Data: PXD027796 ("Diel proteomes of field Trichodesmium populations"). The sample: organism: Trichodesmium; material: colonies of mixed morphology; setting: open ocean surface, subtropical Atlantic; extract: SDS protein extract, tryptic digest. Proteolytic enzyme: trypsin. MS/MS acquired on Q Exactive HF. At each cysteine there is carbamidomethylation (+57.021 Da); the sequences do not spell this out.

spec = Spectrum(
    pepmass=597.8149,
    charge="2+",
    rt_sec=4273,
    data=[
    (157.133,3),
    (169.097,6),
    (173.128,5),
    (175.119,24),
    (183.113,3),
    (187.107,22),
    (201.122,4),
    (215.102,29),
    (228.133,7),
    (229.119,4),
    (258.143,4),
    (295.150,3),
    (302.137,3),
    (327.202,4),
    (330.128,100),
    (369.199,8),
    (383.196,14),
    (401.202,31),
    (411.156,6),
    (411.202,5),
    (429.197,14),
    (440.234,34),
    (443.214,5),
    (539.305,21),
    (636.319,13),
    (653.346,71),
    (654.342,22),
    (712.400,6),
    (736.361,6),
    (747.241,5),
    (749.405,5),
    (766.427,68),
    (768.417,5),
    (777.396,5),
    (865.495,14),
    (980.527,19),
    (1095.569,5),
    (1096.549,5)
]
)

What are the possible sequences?
VDDVINVAGHR (0.99)

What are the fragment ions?
y1+ = 175.119; a2+ = 187.107; b2+ = 215.102; internal IN = 228.133; y2-NH3+ = 295.150; a3+ = 302.137; internal VIN = 327.202; b3+ = 330.128; y3+ = 369.199; a4+ = 401.202; b4+ = 429.197; y4+ = 440.234; internal DDVI = 443.214; y5+ = 539.305; y6-NH3+ = 636.319; y6+ = 653.346; y7-NH3+ = 749.405; y7+ = 766.427; y8+ = 865.495; y9+ = 980.527